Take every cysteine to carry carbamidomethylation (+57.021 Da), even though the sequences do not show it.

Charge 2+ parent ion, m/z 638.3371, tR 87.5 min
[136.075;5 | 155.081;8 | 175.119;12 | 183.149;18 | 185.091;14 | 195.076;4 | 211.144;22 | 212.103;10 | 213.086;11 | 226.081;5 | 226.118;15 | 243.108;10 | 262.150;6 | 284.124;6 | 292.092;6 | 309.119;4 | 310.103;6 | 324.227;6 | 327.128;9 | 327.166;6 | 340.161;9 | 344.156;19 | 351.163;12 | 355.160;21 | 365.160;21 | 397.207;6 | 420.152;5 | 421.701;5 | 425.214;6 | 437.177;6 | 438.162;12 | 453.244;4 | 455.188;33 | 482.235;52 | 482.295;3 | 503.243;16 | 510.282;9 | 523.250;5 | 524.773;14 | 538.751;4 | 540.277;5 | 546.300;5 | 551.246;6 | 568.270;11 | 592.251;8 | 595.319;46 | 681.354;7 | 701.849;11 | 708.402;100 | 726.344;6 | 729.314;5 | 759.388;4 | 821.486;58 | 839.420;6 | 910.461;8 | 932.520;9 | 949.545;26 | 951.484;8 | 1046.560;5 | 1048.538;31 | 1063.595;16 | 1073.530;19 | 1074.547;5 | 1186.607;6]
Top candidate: DPNQILIGYSR
ID confidence: very high, 99%
Other contenders: none
Modified residues: none
Precursor mass error: -1.8 ppm
Matched intensity: 59%
Backbone bonds with an ion: 9 of 10
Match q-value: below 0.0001
Protein: LLGL scribble cell polarity complex component 2 (Llgl2, Q3TJ91)
Observed mass: 1274.660 Da
Residues whose order the peaks leave open: D1-P2
Annotation:
175.119: y(1)
262.150: y(2)
425.214: y(3)
482.235: y(4)
595.319: y(5)
708.402: y(6)
821.486: y(7)
949.545: y(8)
1063.595: y(9)
213.086: b(2)
327.128: b(3)
455.188: b(4)
568.270: b(5)
681.354: b(6)
932.520: y(8)-NH3
1046.560: y(9)-NH3
195.076: b(2)-H2O
309.119: b(3)-H2O
310.103: b(3)-NH3
437.177: b(4)-H2O
438.162: b(4)-NH3
551.246: b(5)-NH3
185.091: a(2)
540.277: a(5)
212.103: int(PN)
243.108: int(NQ)
340.161: int(PNQ)
453.244: int(PNQI)
136.075: Y immonium

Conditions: This sample is of Mus musculus origin. Recorded for this sample: strain: Pkd1 flox/flox; Pax8rtTA; TetOCre; material: primary kidney cell culture; extract: anti-Anks3 immunoprecipitate, 75 kDa gel band. Peptides were generated by digestion with trypsin. Tandem mass spectra were obtained on Q Exactive Plus.